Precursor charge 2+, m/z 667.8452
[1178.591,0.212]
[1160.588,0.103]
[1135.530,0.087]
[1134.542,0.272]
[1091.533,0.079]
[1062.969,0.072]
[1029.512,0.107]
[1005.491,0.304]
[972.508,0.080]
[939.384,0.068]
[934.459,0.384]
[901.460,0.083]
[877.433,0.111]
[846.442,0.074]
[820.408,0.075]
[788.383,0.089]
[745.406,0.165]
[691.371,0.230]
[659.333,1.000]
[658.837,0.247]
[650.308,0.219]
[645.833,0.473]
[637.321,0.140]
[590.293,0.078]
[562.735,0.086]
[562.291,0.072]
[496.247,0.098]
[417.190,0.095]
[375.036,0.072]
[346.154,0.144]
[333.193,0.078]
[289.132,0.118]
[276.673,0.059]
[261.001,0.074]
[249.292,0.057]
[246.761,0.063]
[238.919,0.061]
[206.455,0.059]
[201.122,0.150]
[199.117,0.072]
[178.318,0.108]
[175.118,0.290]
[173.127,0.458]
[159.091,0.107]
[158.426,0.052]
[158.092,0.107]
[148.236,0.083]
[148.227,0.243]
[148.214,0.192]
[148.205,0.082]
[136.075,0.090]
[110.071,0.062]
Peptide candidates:
#1 RSGTSTPTIAGMR: 0.99
Mods: none | Formula: C53H95N19O19S | Monoisotopic mass: 1333.6772 Da | Precursor error: -1.0 ppm | Intensity explained: 39% | Bond coverage: 9 of 12 | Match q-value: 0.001 | Measured neutral mass: 1333.676 Da | Order taken from the database: G3-S5, P7-T8
Fragment matches: 158.092 y1-NH3+, 175.118 y1+, 289.132 y2-NH3+, 346.154 y3-NH3+, 417.190 y4-NH3+, 562.291 a6+, 590.293 b6+, 658.837 p-H2O++, 659.333 p-NH3++, 745.406 y7+, 788.383 b8+, 846.442 y8+, 901.460 b9+, 972.508 b10+, 1029.512 b11+, 1091.533 y11+, 1160.588 b12+, 1178.591 y12+

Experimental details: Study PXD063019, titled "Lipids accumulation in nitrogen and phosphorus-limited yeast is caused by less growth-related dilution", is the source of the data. Organisms in this study: Yarrowia lipolytica and Rhodotorula toruloides. Conditions of this sample: strain: IFO0880; material: cells; method: label-free data-dependent acquisition, Orbitrap Fusion Lumos. Proteolysis was carried out with trypsin. The data were collected using HCD fragmentation.